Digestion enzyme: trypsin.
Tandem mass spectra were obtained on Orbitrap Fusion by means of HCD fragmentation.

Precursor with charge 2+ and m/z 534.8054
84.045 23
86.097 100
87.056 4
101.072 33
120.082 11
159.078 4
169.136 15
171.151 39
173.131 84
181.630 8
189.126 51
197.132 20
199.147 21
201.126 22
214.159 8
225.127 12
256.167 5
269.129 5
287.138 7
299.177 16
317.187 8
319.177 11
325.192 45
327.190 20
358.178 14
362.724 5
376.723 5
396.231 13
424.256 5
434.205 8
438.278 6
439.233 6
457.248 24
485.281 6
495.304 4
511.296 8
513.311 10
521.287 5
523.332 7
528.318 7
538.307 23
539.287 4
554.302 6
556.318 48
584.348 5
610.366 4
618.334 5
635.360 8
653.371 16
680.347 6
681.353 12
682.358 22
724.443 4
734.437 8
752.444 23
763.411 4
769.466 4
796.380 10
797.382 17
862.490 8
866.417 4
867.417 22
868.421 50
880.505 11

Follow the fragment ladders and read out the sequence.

For precursor m/z 534.8054 and charge 2+: neutral mass 1067.596 Da.

y ions: C-terminus first, starting mass water plus a proton (19.018):
y2 189.126: +170.108 = perhaps A + V, or G + L/I (order unknown)
y3 317.187: +128.061 = Q
y5 513.311: +196.124 = perhaps P + V (order unknown)
y6 584.348: +71.037 = A
Gap between the last y ion and the whole peptide (MH+): 484.26 = an unread stretch

With a proton (1.007) as the starting point, the b ladder from the N-terminus reads:
b2 199.147: +198.140 = maybe V + V
b3 256.167: +57.020 = G
b5 485.281: +229.114 = perhaps Q + T (order unknown)
b6 556.318: +71.037 = A
b7 653.371: +97.053 = P
b8 752.444: +99.073 = V
b9 880.505: +128.061 = Q
The whole peptide (MH+ - H2O) lies 170.09 above the last b ion, matching perhaps A + V, or G + L/I (order unknown)

Putting the steps together: [gap 198.140]G[gap 229.114]APVQ[gap 170.108]. This is not a full sequence.

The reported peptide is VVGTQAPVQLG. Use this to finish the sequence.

198.140 = VV (calculated 198.137)
229.114 = TQ (calculated 229.106)
170.108 = LG (calculated 170.106)
Whole peptide: calculated 1067.598 Da, measured 1067.596.

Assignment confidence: 99%
Annotated peaks: 84.045 is imm Q-NH3, 86.097 is imm L/I, 101.072 is imm Q, 171.151 is a(2), 189.126 is y(2), 199.147 is b(2), 256.167 is b(3), 269.129 is GTQ-H2O internal, 287.138 is GTQ internal, 299.177 is y(3)-H2O, 317.187 is y(3), 325.192 is PVQ internal, 358.178 is GTQA internal, 396.231 is QAPV internal, 438.278 is PVQL internal, 485.281 is b(5), 513.311 is y(5), 528.318 is a(6), 538.307 is b(6)-H2O, 539.287 is b(6)-NH3, 556.318 is b(6), 584.348 is y(6), 635.360 is b(7)-H2O, 653.371 is b(7), 724.443 is a(8), 734.437 is b(8)-H2O, 752.444 is b(8), 862.490 is b(9)-H2O, 880.505 is b(9)